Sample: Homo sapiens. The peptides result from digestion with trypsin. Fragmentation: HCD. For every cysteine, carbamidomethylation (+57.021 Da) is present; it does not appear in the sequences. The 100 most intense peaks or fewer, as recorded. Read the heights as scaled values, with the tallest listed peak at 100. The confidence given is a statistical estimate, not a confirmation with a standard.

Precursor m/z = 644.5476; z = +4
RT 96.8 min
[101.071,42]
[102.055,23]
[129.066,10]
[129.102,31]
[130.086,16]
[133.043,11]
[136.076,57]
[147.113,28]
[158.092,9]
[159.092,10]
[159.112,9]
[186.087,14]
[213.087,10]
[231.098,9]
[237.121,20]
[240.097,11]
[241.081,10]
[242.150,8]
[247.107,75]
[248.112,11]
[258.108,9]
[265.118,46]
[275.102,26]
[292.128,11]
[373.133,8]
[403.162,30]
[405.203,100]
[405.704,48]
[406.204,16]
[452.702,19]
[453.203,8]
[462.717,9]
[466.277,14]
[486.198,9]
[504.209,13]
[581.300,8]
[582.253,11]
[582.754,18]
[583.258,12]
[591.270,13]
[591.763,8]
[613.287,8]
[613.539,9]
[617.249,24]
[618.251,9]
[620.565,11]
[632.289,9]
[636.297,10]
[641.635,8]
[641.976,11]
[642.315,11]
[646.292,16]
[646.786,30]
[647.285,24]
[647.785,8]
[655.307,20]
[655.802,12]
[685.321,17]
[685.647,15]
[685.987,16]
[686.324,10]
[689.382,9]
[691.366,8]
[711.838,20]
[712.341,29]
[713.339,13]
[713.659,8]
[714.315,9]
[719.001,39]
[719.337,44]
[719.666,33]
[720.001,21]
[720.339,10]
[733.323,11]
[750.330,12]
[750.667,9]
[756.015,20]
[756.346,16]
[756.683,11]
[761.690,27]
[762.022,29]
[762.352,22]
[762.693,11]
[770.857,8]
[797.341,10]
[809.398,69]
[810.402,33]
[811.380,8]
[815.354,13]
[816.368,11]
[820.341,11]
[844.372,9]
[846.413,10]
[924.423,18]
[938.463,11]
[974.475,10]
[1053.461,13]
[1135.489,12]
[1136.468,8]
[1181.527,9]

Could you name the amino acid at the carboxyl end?
Lysine, written K.

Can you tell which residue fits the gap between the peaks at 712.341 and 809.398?
It works out to 97.057, which fits proline (P) (residue mass 97.053).

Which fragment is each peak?
147.113 (y1), 466.277 (y3), 581.300 (y4), 712.341 (y5), 809.398 (y6), 405.203 (y6^2), 924.423 (y7), 462.717 (y7^2), 1053.461 (y8), 1181.527 (y9), 591.270 (y9^2), 655.307 (y10^2), 711.838 (y11^2), 641.635 (y15^3), 685.321 (y16^3), 719.001 (y17^3), 761.690 (y18^3), 129.102 (y1-H2O), 130.086 (y1-NH3), 582.253 (y9-H2O^2), 582.754 (y9-NH3^2), 646.292 (y10-H2O^2), 646.786 (y10-NH3^2), 275.102 (b2-H2O), 403.162 (b3-H2O), 504.209 (b4-H2O), 1135.489 (b9-H2O), 1136.468 (b9-NH3), 102.055 (a1), 265.118 (a2), 213.087 (internal DP), 240.097 (internal QE-H2O), 242.150 (internal QL), 258.108 (internal QE), 292.128 (internal YQ), 373.133 (internal QED), 101.071 (immonium Q), 136.076 (immonium Y), 405.704 (y6^2 13C), 406.204 (y6^2 13C2), 583.258 (y9-NH3^2 13C), 647.285 (y10-NH3^2 13C), 647.785 (y10-NH3^2 13C2), 655.802 (y10^2 13C), 713.339 (y5 13C), 719.337 (y17^3 13C), 719.666 (y17^3 13C2), 720.001 (y17^3 13C3), 762.022 (y18^3 13C), 762.352 (y18^3 13C2), 762.693 (y18^3 13C3), 810.402 (y6 13C)

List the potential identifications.
EYQTMRESQLQQEDPMDRYK
How sure: 0.99

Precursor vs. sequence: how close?
That is an error of +5.2 ppm, since the calculated m/z is 644.5442.

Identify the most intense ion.
Assignment for m/z 405.203: y6^2, i.e. the last 6 residues (PMDRYK), charge 2+.

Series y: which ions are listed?
y1, y3, y4, y5, y6, y7, y8, y9, y10, y11, y15, y16, y17 and y18.